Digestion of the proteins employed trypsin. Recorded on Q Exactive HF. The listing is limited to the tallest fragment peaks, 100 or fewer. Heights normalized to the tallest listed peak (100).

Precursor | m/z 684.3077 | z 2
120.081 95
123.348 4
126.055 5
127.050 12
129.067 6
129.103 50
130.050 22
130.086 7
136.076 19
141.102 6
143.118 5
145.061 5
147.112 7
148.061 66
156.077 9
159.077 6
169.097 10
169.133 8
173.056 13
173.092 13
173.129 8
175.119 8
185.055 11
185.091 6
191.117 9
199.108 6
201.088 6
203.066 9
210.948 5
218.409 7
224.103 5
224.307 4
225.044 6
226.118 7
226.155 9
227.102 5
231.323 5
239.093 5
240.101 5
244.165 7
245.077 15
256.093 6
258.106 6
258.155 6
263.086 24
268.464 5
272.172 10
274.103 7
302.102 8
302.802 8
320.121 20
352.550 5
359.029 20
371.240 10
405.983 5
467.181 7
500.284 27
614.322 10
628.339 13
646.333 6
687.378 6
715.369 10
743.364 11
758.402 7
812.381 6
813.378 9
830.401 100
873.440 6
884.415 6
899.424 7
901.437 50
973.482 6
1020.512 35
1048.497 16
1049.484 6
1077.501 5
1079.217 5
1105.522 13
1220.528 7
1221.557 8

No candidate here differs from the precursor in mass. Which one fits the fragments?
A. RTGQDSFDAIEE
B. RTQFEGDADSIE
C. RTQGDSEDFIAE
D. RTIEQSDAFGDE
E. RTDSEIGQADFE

D - RTIEQSDAFGDE. Matches (b and y ions) = 2 for A, 2 for B, 2 for C, 12 for D and 2 for E.

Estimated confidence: 99%
Identified fragments: 148.061 -> y1+ | 263.086 -> y2+ | 467.181 -> y4+ | 258.155 -> b2+ | 371.240 -> b3+ | 500.284 -> b4+ | 628.339 -> b5+ | 715.369 -> b6+ | 830.401 -> b7+ | 901.437 -> b8+ | 1048.497 -> b9+ | 1105.522 -> b10+ | 130.050 -> y1-H2O+ | 245.077 -> y2-H2O+ | 302.102 -> y3-H2O+ | 812.381 -> b7-H2O+ | 813.378 -> b7-NH3+ | 884.415 -> b8-NH3+ | 687.378 -> a6+ | 873.440 -> a8+ | 1020.512 -> a9+ | 145.061 -> int(GD-CO) | 173.056 -> int(GD) | 185.055 -> int(SD-H2O) | 203.066 -> int(SD) | 256.093 -> int(SDA-H2O) | 258.106 -> int(EQ) | 274.103 -> int(SDA) | 320.121 -> int(FGD) | 120.081 -> Imm-F